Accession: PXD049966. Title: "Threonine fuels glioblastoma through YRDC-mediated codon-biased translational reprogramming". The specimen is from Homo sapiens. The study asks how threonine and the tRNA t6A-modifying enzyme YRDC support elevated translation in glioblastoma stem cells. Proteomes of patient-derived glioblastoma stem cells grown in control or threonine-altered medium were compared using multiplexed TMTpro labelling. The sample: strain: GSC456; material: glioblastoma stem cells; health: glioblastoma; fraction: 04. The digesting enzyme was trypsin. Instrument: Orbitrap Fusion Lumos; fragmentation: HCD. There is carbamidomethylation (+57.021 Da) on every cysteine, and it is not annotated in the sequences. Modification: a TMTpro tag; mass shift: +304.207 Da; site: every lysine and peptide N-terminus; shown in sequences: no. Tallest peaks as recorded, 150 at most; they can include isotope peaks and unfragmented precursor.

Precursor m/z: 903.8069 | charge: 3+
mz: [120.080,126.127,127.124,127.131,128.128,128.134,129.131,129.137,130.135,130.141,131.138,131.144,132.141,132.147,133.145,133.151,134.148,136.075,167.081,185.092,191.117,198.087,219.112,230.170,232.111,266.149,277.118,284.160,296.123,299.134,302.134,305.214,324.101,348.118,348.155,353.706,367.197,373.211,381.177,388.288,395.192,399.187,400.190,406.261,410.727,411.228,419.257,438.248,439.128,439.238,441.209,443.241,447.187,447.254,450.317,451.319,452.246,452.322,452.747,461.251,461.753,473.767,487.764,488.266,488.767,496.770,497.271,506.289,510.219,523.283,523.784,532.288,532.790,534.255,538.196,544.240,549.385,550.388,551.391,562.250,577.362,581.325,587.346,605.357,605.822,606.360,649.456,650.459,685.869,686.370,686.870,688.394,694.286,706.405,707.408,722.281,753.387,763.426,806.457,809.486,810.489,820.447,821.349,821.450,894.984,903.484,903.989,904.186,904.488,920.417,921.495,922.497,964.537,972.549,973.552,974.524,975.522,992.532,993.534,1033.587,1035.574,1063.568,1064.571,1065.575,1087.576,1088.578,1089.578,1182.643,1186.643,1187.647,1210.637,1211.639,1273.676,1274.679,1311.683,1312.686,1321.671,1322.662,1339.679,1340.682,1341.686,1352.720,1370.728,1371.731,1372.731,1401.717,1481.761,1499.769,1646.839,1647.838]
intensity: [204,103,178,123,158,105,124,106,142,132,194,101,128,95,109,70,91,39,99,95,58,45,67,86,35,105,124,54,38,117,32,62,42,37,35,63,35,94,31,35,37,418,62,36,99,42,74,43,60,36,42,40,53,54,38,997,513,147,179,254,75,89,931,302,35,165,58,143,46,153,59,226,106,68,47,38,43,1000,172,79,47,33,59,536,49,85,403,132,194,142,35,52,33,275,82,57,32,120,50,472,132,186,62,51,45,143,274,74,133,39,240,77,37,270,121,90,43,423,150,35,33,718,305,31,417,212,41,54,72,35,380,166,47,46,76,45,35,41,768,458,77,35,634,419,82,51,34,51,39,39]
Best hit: NSVTGGTAAFEPSVDYCVVK (confidence 99%)
Modifications: only the fixed ones | Calculated monoisotopic mass: 2708.3977 Da | Mass error: +0.4 ppm | Bonds covered: 19 of 19 | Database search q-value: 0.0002 | Protein's organism: Homo sapiens | Observed mass: 2708.399 Da | Residues the ladder does not order: none
Matched peaks:
immonium F 120.080
reporter ion 126.127
reporter ion 127.124
reporter ion 127.131
reporter ion 128.128
reporter ion 128.134
reporter ion 129.131
reporter ion 129.137
reporter ion 130.135
reporter ion 130.141
reporter ion 131.138
reporter ion 131.144
reporter ion 132.141
reporter ion 132.147
reporter ion 133.145
reporter ion 133.151
reporter ion 134.148
immonium Y 136.075
int PS-H2O 167.081
int PS 185.092
int AF-CO 191.117
int AF 219.112
int PSV-H2O 266.149
int FE 277.118
int PSV 284.160
int SVD 302.134
intact tag 305.214
int YC 324.101
int AFE 348.155
int PSVD 399.187
int PSVD isotope 400.190
b1 419.257
int DYC 439.128
y1 451.319
y1 isotope 452.322
b2 506.289
int VDYC 538.196
y2 550.388
y2 isotope 551.391
int PSVDY 562.250
a3 577.362
b3-H2O 587.346
b3 605.357
b3 isotope 606.360
y3 649.456
y3 isotope 650.459
y9²⁺ 685.869
y9²⁺ isotope 686.370
y9²⁺ 2nd isotope 686.870
b4-H2O 688.394
b4 706.405
b4 isotope 707.408
int PSVDYC 722.281
b5 763.426
y4 809.486
y4 isotope 810.489
b6 820.447
b6 isotope 821.450
b7 921.495
b7 isotope 922.497
a8 964.537
y5 972.549
y5 isotope 973.552
b8-H2O 974.524
b8-H2O isotope 975.522
b8 992.532
b8 isotope 993.534
a9 1035.574
b9 1063.568
b9 isotope 1064.571
b9 2nd isotope 1065.575
y6 1087.576
y6 isotope 1088.578
y6 2nd isotope 1089.578
a10 1182.643
y7 1186.643
y7 isotope 1187.647
b10 1210.637
b10 isotope 1211.639
y8 1273.676
y8 isotope 1274.679
a11 1311.683
a11 isotope 1312.686
b11-H2O 1321.671
b11-NH3 1322.662
b11 1339.679
b11 isotope 1340.682
b11 2nd isotope 1341.686
y9-H2O 1352.720
y9 1370.728
y9 isotope 1371.731
y9 2nd isotope 1372.731
y10-H2O 1481.761
y10 1499.769
y11 1646.839
y11 isotope 1647.838